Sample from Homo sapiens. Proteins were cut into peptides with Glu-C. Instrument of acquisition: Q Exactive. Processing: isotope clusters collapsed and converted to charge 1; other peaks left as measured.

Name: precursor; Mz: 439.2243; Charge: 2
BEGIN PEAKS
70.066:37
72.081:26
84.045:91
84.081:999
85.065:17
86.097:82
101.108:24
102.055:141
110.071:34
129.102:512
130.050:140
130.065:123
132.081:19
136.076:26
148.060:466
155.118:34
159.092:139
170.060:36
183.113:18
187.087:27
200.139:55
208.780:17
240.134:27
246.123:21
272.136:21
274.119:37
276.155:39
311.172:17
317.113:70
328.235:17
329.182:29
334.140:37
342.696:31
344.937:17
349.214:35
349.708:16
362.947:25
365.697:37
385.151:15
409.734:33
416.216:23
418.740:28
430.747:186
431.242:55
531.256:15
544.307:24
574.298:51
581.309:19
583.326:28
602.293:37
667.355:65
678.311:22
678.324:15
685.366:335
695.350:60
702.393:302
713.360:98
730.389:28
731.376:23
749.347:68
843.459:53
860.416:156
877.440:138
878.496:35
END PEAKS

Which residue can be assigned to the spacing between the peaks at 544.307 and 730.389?
The spacing comes out at 186.082. That corresponds to tryptophan (W), residue mass 186.079.

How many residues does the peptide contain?
7 residues in total.

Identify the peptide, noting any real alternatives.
{"KAKESWE": "confident, 98%"}

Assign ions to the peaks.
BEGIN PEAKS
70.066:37 ?
72.081:26 ?
84.045:91 Imm-E-H2O
84.081:999 Imm-K-NH3
85.065:17 ?
86.097:82 ?
101.108:24 a1
102.055:141 Imm-E
110.071:34 ?
129.102:512 ?
130.050:140 y1-H2O
130.065:123 ?
132.081:19 ?
136.076:26 ?
148.060:466 y1
155.118:34 ?
159.092:139 Imm-W
170.060:36 ?
183.113:18 b2-NH3
187.087:27 ?
200.139:55 b2
208.780:17 ?
240.134:27 ?
246.123:21 ?
272.136:21 ?
274.119:37 ?
276.155:39 ?
311.172:17 int. AKE-H2O
317.113:70 ?
328.235:17 b3
329.182:29 int. AKE
334.140:37 y2
342.696:31 ?
344.937:17 ?
349.214:35 ?
349.708:16 ?
362.947:25 ?
365.697:37 b6++
385.151:15 ?
409.734:33 ?
416.216:23 int. AKES
418.740:28 ?
430.747:186 ?
431.242:55 ?
531.256:15 int. KESW
544.307:24 b5
574.298:51 ?
581.309:19 ?
583.326:28 ?
602.293:37 ?
667.355:65 ?
678.311:22 y5
678.324:15 ?
685.366:335 ?
695.350:60 ?
702.393:302 a6
713.360:98 b6-NH3
730.389:28 b6
731.376:23 ?
749.347:68 y6
843.459:53 ?
860.416:156 ?
877.440:138 p
878.496:35 ?
END PEAKS